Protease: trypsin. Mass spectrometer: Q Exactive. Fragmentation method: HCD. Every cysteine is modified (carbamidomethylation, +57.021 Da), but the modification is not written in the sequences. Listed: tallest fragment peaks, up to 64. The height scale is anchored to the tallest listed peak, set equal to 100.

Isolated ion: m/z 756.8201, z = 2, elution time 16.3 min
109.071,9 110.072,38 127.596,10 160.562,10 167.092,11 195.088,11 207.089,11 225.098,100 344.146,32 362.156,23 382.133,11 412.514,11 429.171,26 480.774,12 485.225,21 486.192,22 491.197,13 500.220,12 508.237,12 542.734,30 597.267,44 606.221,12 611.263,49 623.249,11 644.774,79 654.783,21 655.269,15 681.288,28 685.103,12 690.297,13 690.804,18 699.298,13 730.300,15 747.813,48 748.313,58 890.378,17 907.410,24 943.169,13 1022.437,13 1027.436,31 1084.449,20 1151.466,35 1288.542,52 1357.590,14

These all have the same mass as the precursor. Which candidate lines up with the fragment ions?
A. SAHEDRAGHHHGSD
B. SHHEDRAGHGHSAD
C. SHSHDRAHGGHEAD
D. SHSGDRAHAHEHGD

B; SHHEDRAGHGHSAD.

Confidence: 0.99
Ion assignments:
* 110.072 = imm H
* 167.092 = int(GH-CO)
* 195.088 = int(GH)
* 207.089 = b2-H2O+
* 225.098 = b2+
* 344.146 = b3-H2O+
* 362.156 = b3+
* 382.133 = int(HED)
* 429.171 = y4+
* 486.192 = y5+
* 491.197 = b4+
* 542.734 = b10++
* 606.221 = b5+
* 611.263 = b11++
* 623.249 = y6+
* 644.774 = y12++
* 654.783 = b12++
* 681.288 = b13-H2O++
* 690.297 = b13++
* 690.804 = b13++ 13C
* 747.813 = prec-H2O++
* 748.313 = prec-NH3++
* 890.378 = b8+
* 907.410 = y9+
* 1022.437 = y10+
* 1027.436 = b9+
* 1084.449 = b10+
* 1151.466 = y11+
* 1288.542 = y12+